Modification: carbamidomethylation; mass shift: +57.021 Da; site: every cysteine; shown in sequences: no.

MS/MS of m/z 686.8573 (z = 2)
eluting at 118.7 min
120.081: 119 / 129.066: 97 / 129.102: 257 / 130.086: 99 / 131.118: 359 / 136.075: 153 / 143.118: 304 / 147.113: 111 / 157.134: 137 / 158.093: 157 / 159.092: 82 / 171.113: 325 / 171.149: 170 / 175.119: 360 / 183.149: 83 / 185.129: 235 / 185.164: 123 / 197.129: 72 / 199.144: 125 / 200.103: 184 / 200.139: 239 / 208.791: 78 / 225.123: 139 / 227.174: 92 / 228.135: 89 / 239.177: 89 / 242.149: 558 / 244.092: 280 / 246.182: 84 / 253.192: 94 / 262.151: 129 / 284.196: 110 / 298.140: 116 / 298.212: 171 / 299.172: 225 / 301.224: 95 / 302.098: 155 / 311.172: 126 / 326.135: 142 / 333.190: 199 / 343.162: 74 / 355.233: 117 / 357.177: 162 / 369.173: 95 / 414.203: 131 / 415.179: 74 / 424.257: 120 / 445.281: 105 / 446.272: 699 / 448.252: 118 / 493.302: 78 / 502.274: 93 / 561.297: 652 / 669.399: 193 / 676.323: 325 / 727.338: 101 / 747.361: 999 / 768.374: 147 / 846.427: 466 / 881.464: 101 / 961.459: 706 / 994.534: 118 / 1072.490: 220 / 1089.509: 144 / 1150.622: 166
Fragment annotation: y1+ +R = 175.119, y2+ +S = 262.151, y3+ +A = 333.190, y4+ +L = 446.272, y5+ +D = 561.297, y6+ +D = 676.323, y7+ +A = 747.361, y8+ +V = 846.427, y9+ +D = 961.459, y10+ +Q = 1089.509, b2+ +LG = 171.113, b3+ +L = 284.196, y1-NH3+ = 158.093, y10-NH3+ = 1072.490, a2+ = 143.118, internal LA-CO = 157.134, internal LA = 185.129, internal LQ = 242.149, internal QD = 244.092, internal GLQ = 299.172, internal ADD = 302.098, internal QDV = 343.162, internal LQD = 357.177, internal ADDL = 415.179
Candidate: LGLQDVADDLASR, probability 0.99
PTMs: none | Elemental formula: C57H97N17O22 | Cleavages seen: 11 of 12 | Protein match: Aldehyde ferredoxin oxidoreductase (PMI0069, B4EU06) | Protein positions: 683-695 | Species: Proteus mirabilis | Residues whose order the peaks leave open: L1-G2

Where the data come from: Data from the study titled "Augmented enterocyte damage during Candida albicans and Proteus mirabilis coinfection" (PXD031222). Species in the dataset: Candida albicans and Proteus mirabilis HI4320. Sample conditions: strain: HI4320; medium: KBM cell culture medium; treatment: none (unconditioned medium); time: 5 h. Protein cleavage by trypsin. Which instrument? Q Exactive HF.